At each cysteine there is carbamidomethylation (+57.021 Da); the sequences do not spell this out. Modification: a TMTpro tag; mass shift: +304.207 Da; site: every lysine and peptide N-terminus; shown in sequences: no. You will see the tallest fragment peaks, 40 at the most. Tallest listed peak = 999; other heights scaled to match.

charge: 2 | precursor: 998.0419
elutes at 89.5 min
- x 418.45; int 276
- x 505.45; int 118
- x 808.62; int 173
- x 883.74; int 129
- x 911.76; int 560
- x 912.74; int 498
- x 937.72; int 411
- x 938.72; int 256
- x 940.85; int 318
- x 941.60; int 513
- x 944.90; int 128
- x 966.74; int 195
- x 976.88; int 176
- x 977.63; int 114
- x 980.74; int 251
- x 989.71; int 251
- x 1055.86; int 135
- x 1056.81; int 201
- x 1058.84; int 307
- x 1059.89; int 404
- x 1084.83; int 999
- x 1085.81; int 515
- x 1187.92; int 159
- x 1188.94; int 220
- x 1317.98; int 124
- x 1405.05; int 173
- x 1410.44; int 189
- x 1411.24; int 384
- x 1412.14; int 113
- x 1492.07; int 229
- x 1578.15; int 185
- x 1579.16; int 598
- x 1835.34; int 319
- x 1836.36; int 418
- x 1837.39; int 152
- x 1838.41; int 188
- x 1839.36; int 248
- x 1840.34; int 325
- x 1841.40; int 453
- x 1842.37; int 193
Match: LSSSEEFPQTLSLPR (prob. 90%)
Calculated monoisotopic mass: 1994.0645 Da; Organism: Homo sapiens; Observed mass: 1994.069 Da; Order taken from the database: S3-E5, P8-R15
Labelled peaks: y8 at 911.76 | y9 +F at 1058.84 | y10 +E at 1187.92 | y14 at 1578.15 | b1 +L at 418.45 | b2 +S at 505.45 | b5 +SSE at 808.62 | b6 +E at 937.72 | b7 +F at 1084.83 | a7 at 1056.81 | b6 isotope at 938.72 | b7 isotope at 1085.81

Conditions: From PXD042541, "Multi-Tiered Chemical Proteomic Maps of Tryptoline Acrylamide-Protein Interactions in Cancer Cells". The sample originates from Homo sapiens. The sample: strain: Ramos; material: cells. The proteins were cleaved with trypsin. The method of fragmentation was CID. Fragment m/z values are accurate only to about 0.5.